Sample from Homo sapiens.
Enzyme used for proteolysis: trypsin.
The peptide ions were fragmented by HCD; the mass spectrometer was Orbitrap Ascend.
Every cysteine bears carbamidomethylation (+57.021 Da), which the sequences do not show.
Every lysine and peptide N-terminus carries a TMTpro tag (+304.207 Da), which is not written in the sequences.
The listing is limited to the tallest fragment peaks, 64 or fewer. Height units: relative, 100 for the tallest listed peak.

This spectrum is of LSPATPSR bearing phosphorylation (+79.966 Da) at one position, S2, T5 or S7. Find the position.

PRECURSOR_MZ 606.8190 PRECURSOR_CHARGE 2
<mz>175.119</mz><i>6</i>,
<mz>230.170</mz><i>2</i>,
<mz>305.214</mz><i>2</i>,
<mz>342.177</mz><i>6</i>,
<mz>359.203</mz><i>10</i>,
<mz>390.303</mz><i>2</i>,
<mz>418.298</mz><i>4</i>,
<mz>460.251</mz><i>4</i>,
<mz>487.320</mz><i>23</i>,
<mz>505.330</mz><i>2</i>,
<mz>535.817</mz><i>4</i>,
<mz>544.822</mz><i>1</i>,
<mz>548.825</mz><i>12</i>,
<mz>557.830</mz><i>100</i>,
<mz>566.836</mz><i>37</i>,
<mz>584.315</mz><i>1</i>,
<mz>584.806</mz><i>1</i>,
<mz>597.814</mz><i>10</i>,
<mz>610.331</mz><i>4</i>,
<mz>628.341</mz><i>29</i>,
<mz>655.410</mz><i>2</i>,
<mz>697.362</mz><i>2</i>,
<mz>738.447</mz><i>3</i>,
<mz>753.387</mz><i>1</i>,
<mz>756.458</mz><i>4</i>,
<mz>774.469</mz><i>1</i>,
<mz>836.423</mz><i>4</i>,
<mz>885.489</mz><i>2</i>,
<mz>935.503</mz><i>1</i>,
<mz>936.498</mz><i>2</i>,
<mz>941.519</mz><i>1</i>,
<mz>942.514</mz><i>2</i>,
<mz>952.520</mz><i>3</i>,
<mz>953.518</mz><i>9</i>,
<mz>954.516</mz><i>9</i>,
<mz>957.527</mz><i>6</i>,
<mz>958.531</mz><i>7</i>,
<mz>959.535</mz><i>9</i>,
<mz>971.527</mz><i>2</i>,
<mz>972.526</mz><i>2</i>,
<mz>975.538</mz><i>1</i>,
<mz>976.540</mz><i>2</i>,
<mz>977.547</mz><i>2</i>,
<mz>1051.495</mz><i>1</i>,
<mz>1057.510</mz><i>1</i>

The modified residue is S2: LS(+79.97)PATPSR. There is a fit between y4 at 460.251, y6 at 628.341 and b4 at 753.387 and S2, and none between y4 at 460.251, y6 at 628.341 and b4 at 753.387 and T5. It is S2, and not S7, that fits y3 at 359.203, y4 at 460.251 and y6 at 628.341.

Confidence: firm
Peak identities: y1 = 175.119; intact tag = 305.214; y3-NH3 = 342.177; y3 = 359.203; a1 = 390.303; b1 = 418.298; y4 = 460.251; b2-H3PO4 = 487.320; prec-H3PO4++ = 557.830; prec-H2O++ = 597.814; y6-H2O = 610.331; y6 = 628.341; b4-H3PO4 = 655.410; y7-H3PO4 = 697.362; b4 = 753.387; b5-H3PO4 = 756.458; b5-H2O = 836.423